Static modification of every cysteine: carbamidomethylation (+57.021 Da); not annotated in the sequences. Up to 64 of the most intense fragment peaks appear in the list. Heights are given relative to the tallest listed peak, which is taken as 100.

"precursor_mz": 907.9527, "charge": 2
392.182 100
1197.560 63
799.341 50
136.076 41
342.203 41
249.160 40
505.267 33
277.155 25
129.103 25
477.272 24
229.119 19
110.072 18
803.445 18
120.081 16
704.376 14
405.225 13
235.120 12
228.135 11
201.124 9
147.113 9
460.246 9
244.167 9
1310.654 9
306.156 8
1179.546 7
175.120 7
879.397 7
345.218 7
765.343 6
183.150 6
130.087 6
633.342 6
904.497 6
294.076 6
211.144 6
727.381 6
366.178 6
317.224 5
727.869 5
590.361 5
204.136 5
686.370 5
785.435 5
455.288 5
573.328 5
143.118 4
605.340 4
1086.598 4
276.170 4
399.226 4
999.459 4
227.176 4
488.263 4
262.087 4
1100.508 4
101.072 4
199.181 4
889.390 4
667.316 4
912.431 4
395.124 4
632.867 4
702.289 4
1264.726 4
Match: YIDLLPTSLPHAVTCD
How sure: 50%
Competing matches: YIDLIPTSLPHAVTCD (confidence 50%)
The I/L forms fit the peaks equally well.
Assigned peaks, taking the likeliest candidate:
m/z 294.076: y(2)
m/z 395.124: y(3)
m/z 702.289: y(6)
m/z 799.341: y(7)
m/z 912.431: y(8)
m/z 999.459: y(9)
m/z 1100.508: y(10)
m/z 1197.560: y(11)
m/z 1310.654: y(12)
m/z 277.155: b(2)
m/z 392.182: b(3)
m/z 505.267: b(4)
m/z 1179.546: y(11)-H2O
m/z 249.160: a(2)
m/z 477.272: a(4)
m/z 183.150: LP-CO internal
m/z 199.181: LL-CO internal
m/z 201.124: SL internal
m/z 211.144: LP internal
m/z 227.176: LL internal
m/z 229.119: ID internal
m/z 235.120: PH internal
m/z 262.087: TC internal
m/z 306.156: PHA internal
m/z 342.203: IDL internal
m/z 399.226: LPTS internal
m/z 405.225: PHAV internal
m/z 455.288: IDLL internal
m/z 110.072: Imm-H
m/z 136.076: Imm-Y

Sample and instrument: Sample organism: Homo sapiens. Experimental condition: material: liver tissue; method: LC-MS/MS, Q Exactive HF. How were the ions fragmented? By HCD.